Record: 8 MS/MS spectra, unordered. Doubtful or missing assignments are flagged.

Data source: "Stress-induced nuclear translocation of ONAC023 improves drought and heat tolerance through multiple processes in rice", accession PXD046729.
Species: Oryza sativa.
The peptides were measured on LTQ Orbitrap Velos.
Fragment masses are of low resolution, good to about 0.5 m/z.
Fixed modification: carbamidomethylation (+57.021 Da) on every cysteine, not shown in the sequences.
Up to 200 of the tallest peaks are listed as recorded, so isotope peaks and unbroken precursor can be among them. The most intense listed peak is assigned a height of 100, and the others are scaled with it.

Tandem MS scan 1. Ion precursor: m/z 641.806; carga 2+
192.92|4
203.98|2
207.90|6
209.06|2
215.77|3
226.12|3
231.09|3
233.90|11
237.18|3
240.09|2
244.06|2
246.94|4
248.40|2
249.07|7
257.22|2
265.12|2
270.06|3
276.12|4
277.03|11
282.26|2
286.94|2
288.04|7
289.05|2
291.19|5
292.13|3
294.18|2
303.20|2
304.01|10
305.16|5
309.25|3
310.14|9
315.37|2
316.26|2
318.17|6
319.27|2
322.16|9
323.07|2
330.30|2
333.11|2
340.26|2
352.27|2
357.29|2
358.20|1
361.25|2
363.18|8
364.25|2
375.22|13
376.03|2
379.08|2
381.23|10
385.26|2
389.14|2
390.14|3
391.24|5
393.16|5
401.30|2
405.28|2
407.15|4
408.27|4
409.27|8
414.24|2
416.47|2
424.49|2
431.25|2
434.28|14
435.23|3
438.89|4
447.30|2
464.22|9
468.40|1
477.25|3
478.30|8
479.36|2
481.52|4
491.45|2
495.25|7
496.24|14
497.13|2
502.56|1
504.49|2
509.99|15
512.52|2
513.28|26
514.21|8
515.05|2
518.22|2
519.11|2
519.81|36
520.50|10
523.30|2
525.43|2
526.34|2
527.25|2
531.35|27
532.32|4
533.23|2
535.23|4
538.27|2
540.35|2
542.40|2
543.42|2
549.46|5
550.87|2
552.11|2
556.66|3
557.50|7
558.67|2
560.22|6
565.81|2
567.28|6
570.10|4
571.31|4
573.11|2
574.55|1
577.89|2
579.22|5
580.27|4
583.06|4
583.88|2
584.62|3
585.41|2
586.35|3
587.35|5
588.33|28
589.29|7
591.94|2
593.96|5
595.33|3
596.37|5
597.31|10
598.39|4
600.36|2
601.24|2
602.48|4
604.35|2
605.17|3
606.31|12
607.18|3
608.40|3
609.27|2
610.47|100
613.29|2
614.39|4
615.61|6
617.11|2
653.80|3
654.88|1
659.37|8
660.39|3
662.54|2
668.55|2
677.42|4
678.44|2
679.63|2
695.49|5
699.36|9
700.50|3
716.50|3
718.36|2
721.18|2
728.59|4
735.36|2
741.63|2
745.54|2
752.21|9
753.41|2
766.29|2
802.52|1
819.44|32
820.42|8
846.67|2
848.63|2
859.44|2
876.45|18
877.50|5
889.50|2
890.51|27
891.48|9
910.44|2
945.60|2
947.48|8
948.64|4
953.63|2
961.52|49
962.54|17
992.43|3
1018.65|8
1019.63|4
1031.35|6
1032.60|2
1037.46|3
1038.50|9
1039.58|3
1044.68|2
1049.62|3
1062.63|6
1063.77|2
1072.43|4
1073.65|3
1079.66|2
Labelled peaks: 303.20: y2, 610.47: y4, 890.51: y6, 1018.65: y7, 509.99: y7++, 393.16: b3, 560.22: b4, 375.22: b3-H2O, 1038.50: b8-H3PO4, 519.81: b8-H3PO4++, 237.18: a2, 376.03: b3-H2O isotope, 891.48: y6 isotope, 1019.63: y7 isotope, 1039.58: b8-H3PO4 isotope
Top candidate: TYKS[Phospho]LFCRK (very likely)

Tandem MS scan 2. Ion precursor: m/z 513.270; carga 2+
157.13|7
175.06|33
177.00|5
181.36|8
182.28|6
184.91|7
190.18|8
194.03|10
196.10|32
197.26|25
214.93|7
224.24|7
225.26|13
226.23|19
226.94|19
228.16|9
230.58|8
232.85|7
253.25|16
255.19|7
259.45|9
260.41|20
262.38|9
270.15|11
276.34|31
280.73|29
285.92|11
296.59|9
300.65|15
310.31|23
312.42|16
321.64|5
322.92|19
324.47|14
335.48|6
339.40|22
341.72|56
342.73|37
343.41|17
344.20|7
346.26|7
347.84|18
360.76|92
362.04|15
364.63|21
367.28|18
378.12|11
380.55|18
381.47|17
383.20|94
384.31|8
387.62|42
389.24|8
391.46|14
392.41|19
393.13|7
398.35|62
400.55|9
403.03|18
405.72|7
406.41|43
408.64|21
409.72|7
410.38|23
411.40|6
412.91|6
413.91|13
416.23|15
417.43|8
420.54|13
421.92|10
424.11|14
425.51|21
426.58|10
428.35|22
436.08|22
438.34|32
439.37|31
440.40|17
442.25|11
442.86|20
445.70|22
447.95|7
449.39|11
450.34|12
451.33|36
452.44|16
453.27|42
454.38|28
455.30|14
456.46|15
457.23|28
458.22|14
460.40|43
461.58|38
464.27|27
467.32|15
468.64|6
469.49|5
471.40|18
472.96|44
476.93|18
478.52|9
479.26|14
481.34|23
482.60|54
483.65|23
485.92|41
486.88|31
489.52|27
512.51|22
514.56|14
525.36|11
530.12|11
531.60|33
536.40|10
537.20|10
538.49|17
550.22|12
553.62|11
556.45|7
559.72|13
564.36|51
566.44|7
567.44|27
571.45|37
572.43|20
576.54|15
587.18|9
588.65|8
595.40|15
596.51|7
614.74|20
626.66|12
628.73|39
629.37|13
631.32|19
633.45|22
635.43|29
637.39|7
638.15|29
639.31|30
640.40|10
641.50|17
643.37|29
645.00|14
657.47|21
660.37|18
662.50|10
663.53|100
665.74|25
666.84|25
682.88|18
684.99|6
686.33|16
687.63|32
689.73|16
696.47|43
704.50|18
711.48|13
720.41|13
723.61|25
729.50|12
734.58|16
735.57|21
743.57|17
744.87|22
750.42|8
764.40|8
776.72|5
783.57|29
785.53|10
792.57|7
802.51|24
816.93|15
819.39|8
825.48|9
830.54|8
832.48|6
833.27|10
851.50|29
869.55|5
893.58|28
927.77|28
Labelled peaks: no ion series assigned
Top candidate: unknown

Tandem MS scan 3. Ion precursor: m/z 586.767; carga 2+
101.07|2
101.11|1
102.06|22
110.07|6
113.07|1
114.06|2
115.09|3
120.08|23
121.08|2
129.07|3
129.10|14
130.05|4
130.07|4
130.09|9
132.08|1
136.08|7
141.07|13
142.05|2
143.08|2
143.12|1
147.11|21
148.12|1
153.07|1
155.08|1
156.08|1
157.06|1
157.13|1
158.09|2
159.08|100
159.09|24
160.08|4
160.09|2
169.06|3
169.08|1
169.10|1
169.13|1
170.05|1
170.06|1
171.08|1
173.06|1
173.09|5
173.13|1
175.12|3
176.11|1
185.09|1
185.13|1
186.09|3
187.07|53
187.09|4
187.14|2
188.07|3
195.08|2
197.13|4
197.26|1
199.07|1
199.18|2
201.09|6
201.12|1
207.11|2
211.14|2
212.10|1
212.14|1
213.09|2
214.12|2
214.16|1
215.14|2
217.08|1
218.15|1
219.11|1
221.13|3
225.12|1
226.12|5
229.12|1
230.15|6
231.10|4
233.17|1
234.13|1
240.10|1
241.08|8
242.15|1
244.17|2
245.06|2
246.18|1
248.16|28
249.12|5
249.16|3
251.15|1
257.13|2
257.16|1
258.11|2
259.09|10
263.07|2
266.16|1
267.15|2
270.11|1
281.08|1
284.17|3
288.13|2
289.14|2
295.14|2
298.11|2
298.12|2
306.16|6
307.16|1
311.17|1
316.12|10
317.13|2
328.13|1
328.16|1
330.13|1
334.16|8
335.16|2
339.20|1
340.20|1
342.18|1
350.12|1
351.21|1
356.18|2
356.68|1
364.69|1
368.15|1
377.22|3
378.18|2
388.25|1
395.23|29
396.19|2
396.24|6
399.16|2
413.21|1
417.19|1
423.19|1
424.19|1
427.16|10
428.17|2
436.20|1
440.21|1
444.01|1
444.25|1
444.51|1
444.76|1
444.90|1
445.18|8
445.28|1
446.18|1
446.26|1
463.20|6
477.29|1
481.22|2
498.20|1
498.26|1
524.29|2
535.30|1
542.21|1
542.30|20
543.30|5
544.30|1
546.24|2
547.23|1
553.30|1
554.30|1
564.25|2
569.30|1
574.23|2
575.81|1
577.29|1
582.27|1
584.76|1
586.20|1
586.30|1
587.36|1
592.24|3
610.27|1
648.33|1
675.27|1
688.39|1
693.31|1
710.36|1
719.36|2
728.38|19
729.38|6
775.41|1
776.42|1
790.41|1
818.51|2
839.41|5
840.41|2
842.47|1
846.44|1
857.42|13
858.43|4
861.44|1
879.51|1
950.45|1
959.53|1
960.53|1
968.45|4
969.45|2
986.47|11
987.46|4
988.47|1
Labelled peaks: no ion series assigned
Top candidate: no reliable match

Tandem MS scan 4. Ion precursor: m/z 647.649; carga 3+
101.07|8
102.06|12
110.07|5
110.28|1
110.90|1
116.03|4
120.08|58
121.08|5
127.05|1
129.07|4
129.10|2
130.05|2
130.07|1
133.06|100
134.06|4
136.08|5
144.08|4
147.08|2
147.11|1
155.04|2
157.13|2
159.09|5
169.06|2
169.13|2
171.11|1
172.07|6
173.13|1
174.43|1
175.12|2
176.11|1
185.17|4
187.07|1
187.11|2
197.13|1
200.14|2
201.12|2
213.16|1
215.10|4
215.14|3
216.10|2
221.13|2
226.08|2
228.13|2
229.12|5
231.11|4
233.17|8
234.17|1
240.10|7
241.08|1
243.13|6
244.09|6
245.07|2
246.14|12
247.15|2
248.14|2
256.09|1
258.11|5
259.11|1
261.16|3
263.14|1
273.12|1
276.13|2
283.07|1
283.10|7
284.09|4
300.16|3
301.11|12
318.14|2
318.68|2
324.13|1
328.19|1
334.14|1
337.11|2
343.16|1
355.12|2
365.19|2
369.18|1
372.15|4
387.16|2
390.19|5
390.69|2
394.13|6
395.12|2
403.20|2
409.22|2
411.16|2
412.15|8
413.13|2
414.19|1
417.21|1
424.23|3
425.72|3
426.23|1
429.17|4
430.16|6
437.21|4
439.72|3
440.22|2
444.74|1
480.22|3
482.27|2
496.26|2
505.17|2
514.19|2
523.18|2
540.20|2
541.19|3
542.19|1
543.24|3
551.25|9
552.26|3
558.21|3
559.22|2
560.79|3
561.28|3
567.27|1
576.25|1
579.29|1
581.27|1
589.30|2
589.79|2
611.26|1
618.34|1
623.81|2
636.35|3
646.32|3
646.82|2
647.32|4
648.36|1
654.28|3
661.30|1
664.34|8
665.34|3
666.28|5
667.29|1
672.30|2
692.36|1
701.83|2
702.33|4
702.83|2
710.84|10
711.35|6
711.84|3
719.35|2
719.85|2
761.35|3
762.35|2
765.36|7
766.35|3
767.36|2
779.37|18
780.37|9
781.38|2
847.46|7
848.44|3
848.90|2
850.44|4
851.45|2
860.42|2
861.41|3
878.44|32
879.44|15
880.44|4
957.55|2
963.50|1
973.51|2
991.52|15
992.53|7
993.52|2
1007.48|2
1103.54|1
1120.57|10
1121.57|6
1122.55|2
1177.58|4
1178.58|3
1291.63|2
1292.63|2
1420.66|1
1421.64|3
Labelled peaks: no ion series assigned
Top candidate: none found

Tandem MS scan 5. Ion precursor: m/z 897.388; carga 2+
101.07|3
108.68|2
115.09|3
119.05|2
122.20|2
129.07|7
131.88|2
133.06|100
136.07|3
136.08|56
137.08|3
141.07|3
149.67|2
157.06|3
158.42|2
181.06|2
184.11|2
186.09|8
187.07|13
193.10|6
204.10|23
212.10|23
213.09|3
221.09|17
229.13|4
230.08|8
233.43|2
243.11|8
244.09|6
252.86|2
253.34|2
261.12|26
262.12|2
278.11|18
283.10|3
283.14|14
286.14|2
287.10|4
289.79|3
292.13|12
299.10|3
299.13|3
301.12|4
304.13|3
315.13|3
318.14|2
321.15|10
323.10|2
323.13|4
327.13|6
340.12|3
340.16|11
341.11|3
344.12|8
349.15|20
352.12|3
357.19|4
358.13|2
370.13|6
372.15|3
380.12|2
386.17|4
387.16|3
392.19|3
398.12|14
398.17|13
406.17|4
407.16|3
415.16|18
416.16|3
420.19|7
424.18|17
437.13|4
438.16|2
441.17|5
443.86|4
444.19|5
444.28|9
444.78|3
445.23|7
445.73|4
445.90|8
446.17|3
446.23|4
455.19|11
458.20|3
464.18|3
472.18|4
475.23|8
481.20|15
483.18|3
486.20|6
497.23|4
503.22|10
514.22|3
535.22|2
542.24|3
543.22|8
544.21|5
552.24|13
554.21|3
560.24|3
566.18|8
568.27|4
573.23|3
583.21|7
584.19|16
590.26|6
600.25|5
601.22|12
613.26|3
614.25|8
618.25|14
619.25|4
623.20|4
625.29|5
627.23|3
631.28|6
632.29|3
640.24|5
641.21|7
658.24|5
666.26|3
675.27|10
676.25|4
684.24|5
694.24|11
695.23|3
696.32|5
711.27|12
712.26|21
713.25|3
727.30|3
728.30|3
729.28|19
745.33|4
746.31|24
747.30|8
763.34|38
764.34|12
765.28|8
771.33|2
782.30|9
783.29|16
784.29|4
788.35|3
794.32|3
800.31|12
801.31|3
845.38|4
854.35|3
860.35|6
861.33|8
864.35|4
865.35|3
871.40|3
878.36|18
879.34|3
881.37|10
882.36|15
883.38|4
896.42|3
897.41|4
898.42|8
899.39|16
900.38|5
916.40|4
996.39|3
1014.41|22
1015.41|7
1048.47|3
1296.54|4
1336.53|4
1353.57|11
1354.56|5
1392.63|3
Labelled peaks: 357.19: y3, 486.20: y4, 601.22: y5, 878.36: y7, 441.17: b4, 684.24: b5, 340.16: y3-NH3, 584.19: y5-NH3, 746.31: y6-H2O, 424.18: b4-NH3, 666.26: b5-H2O, 136.08: immonium Y, 879.34: y7 isotope
Top candidate: [Acetyl]-VNGKY[Phospho]CANYDELPK isolated at M+1 (likely); alternatively [Acetyl]-VNGKY[Phospho]CAN[Deamidated]YDELPK (long shot); alternatively [Acetyl]-VN[Deamidated]GKY[Phospho]CANYDELPK (long shot)
Deamidation and a 13C precursor both add about 1 Da.

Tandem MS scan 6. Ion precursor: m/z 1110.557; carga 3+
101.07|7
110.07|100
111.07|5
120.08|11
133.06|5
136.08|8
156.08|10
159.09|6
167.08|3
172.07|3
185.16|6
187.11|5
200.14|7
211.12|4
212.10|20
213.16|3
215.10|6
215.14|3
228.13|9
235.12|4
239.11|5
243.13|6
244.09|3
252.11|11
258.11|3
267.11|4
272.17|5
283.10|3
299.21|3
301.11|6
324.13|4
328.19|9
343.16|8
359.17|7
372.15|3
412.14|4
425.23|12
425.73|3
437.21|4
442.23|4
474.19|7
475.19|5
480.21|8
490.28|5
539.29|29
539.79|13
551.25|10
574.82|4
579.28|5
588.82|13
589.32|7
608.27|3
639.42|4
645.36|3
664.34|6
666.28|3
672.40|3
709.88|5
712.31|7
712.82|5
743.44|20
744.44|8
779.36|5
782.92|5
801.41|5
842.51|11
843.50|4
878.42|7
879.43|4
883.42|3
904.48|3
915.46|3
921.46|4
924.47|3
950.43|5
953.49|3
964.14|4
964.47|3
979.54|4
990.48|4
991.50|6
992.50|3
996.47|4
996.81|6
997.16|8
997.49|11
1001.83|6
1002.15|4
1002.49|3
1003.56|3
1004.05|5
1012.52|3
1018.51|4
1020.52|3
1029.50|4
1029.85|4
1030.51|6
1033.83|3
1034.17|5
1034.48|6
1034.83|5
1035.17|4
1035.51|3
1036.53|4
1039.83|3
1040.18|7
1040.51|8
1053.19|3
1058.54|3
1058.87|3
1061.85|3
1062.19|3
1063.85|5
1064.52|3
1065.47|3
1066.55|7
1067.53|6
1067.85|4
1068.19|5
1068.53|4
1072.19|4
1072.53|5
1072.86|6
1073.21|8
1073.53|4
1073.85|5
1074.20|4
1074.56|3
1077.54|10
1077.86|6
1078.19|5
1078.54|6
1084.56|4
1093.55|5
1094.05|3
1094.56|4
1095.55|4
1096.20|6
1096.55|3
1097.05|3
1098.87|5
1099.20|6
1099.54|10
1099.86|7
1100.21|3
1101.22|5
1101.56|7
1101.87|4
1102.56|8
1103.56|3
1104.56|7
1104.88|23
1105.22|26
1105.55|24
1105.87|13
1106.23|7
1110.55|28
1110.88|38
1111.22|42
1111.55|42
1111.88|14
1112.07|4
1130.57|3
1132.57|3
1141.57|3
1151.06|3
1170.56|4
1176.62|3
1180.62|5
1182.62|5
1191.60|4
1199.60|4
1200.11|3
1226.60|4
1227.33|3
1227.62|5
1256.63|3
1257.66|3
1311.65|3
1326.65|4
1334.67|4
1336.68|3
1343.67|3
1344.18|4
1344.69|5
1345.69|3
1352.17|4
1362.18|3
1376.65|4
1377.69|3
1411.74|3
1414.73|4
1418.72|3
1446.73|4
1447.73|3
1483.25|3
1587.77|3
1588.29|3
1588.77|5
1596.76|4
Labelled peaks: no ion series assigned
Top candidate: none found

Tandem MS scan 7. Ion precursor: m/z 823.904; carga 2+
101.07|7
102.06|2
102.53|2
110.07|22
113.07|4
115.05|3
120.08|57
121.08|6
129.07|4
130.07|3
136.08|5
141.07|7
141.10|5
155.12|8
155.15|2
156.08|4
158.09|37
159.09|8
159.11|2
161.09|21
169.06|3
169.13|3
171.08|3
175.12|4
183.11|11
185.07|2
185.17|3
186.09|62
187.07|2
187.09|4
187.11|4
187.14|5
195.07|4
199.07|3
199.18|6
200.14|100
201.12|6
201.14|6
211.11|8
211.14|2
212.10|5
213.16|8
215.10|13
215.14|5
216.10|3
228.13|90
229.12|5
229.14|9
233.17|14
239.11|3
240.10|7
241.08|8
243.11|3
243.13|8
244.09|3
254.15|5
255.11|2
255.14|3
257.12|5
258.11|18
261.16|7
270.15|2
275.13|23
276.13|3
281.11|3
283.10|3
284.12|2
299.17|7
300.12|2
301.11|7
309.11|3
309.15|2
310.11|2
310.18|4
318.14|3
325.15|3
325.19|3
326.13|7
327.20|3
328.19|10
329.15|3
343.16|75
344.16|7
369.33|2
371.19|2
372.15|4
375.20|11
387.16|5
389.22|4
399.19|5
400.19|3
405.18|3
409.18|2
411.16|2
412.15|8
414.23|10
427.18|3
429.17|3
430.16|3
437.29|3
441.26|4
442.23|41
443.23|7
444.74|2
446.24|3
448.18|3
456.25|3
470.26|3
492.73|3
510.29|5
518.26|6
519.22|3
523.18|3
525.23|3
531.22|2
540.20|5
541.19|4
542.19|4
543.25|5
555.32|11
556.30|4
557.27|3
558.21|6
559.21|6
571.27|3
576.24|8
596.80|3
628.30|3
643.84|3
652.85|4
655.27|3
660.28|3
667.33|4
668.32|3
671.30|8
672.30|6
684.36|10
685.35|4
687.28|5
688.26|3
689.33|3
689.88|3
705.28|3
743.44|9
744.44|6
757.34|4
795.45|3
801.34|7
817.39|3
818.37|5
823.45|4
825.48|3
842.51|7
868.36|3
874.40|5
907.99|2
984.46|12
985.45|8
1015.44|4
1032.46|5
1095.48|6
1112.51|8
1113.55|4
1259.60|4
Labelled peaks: 200.14: y1, 299.17: y2, 446.24: y3, 559.21: y4, 743.44: y6, 1112.51: y9, 258.11: b2, 387.16: b3, 183.11: y1-NH3, 241.08: b2-NH3, 101.07: a1, 120.08: immonium F, 1113.55: y9 isotope
Top candidate: QEEFNVRALLFVT[Phospho] isolated at M+1 (very likely)

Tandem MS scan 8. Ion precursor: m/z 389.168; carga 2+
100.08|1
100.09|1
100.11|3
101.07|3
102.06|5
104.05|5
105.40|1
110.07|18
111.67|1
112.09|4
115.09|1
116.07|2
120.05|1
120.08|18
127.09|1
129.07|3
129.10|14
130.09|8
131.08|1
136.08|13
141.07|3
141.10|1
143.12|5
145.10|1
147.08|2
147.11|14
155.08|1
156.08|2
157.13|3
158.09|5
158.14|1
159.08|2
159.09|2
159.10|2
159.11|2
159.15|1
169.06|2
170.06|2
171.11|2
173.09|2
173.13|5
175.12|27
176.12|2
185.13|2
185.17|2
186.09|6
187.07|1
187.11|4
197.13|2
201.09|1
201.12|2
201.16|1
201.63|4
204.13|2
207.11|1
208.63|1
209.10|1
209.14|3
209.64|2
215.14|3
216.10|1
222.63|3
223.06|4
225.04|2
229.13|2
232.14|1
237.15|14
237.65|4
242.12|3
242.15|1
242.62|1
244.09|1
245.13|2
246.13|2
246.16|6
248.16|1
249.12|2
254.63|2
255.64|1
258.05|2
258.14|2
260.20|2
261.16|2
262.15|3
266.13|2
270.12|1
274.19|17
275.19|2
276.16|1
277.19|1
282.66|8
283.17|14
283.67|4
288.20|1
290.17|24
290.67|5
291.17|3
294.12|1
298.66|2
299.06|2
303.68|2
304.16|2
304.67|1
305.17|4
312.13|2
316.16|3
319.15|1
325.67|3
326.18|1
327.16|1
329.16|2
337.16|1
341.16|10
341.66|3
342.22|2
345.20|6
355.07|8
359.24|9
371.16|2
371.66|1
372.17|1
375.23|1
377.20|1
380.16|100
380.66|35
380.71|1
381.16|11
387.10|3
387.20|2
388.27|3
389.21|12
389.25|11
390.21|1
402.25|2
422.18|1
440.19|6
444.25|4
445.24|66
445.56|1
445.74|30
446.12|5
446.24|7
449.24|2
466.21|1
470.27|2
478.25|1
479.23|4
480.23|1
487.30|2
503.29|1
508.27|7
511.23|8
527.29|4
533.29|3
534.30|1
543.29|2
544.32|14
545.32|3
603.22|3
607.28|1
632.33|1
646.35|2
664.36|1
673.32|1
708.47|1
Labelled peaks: no ion series assigned
Top candidate: no reliable match